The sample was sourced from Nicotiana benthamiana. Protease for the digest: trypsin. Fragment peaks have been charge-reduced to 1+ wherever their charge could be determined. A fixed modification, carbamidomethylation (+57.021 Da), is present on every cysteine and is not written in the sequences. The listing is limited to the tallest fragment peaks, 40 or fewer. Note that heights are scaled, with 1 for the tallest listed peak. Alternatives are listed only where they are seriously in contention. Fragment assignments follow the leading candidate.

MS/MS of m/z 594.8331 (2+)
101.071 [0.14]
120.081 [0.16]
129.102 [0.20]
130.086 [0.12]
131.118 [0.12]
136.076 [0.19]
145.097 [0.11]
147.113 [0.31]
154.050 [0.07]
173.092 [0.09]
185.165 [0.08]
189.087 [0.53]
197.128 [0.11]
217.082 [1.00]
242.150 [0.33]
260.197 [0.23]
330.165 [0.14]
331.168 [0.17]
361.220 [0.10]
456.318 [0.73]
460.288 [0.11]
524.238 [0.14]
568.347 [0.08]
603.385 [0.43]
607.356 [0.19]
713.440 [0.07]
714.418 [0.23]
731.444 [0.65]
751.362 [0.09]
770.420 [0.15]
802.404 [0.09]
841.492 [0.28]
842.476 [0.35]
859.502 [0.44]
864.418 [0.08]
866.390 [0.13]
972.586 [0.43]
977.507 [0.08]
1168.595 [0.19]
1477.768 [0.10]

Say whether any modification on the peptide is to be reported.
No modifications to list.

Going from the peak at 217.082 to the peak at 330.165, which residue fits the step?
For a gap of 113.083, the match is leucine or isoleucine (L/I), with residue mass 113.084.

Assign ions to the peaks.
147.113 y1, 260.197 y2, 456.318 y4, 603.385 y5, 731.444 y6, 859.502 y7, 972.586 y8, 217.082 b2, 330.165 b3, 129.102 y1-18, 130.086 y1-17, 714.418 y6-17, 842.476 y7-17, 189.087 a2, 197.128 internal PV, 242.150 internal LQ, 101.071 immonium Q, 120.081 immonium F

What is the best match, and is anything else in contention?
SELQQFPVIK, probability 99%

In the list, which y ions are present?
y1, y2, y4, y5, y6, y7 and y8.

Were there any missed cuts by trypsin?
No missed cleavages.

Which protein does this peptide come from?
Protein FLC EXPRESSOR-like isoform X1 (LOC104249716, A0A1U7YZD8, Nicotiana sylvestris), residues 156 to 165; the same sequence is also encoded elsewhere (other genes: 2).

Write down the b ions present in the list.
b2 and b3.